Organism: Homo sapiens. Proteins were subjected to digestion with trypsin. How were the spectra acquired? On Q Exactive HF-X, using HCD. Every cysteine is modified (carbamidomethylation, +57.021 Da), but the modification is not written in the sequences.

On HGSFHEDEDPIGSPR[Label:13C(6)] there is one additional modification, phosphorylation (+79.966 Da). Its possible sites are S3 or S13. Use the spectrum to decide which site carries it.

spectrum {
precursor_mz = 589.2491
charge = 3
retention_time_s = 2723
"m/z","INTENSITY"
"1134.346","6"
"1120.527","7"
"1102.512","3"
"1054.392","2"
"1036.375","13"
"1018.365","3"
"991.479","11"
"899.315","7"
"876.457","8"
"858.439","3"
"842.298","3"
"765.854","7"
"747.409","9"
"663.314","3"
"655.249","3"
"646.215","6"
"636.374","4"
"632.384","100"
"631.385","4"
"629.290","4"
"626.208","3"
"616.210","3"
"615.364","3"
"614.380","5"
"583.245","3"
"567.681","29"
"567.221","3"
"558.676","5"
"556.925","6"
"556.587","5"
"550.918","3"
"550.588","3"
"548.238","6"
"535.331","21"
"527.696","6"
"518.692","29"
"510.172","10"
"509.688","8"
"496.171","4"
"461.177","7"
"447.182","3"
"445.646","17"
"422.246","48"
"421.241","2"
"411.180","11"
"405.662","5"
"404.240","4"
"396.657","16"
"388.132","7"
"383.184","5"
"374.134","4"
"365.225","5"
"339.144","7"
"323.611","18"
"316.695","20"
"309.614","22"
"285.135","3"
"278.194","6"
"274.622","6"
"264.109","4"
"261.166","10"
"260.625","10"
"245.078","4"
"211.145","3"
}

ion(s): y4 at 422.246, b9++ at 567.681 and y6 at 632.384 | fits: S3 | does not fit: S13. It sits on S3: HGS[Phospho]FHEDEDPIGSPR[Label:13C(6)].

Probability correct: 99%
Explained peaks: 211.145 -> PI internal, 245.078 -> ED internal, 261.166 -> y2-NH3, 264.109 -> b3-H3PO4, 274.622 -> b5-H3PO4++, 278.194 -> y2, 285.135 -> FH internal, 316.695 -> y6++, 323.611 -> b5++, 339.144 -> b6-H3PO4++, 365.225 -> y3, 388.132 -> b6++, 396.657 -> b7-H3PO4++, 404.240 -> y4-H2O, 411.180 -> b4-H3PO4, 422.246 -> y4, 445.646 -> b7++, 461.177 -> b8-H3PO4++, 510.172 -> b8++, 518.692 -> b9-H3PO4++, 535.331 -> y5, 548.238 -> b5-H3PO4, 556.587 -> prec-H3PO4+++, 556.925 -> prec-H3PO4+++ 13C, 558.676 -> b9-H2O++, 567.221 -> b10-H3PO4++, 567.681 -> b9++, 583.245 -> prec-H2O+++, 614.380 -> y6-H2O, 615.364 -> y6-NH3, 616.210 -> b10++, 629.290 -> y11++, 632.384 -> y6, 646.215 -> b5, 747.409 -> y7, 765.854 -> y14-H3PO4++, 858.439 -> y8-H2O, 876.457 -> y8, 991.479 -> y9, 1036.375 -> b9-H3PO4, 1102.512 -> y10-H2O, 1120.527 -> y10, 1134.346 -> b9